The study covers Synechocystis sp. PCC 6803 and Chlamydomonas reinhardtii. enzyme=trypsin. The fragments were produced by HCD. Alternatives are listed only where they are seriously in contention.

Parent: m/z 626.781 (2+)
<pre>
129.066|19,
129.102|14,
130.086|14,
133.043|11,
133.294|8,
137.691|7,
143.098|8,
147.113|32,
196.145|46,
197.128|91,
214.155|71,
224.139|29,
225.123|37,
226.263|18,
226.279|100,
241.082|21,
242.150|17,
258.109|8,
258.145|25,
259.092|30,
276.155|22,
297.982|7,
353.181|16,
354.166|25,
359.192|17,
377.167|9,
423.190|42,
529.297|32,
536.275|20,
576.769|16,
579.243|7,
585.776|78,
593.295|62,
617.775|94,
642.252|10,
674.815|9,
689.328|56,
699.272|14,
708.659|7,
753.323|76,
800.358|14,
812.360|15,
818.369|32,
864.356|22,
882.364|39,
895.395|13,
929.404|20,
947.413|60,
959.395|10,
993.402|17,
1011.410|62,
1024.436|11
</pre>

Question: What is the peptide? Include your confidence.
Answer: QLEEC(cam)GLM(ox)EK (secure, 99%)

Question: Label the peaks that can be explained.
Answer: y1 +K 147.11, y2 +E 276.16, y3 +M(ox) 423.19, y4 +L 536.28, y5 +G 593.30, y6 +C(cam) 753.32, y6(2+) 377.17, y7 +E 882.36, y8 +E 1011.41, b2 +QL 242.15, y1-18 129.10, y1-17 130.09, y2-18 258.15, y3-64 359.19, y5-64 529.30, y6-64 689.33, y7-64 818.37, y7-18 864.36, y8-64 947.41, y8-18 993.40, b2-18 224.14, b2-17 225.12, b3-18 353.18, b3-17 354.17, b5-18 642.25, b6-18 699.27, b7-18 812.36, b8-18 959.40, a2 214.16, p-18(2+) 617.78, internal EE-18 241.08, internal EE 259.09, imm C(cam) 133.04

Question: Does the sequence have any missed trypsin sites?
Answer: No site was missed.

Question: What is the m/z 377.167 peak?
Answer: Identity of m/z 377.167: y6(2+) - the last 6 residues (CGLMEK), charge 2+.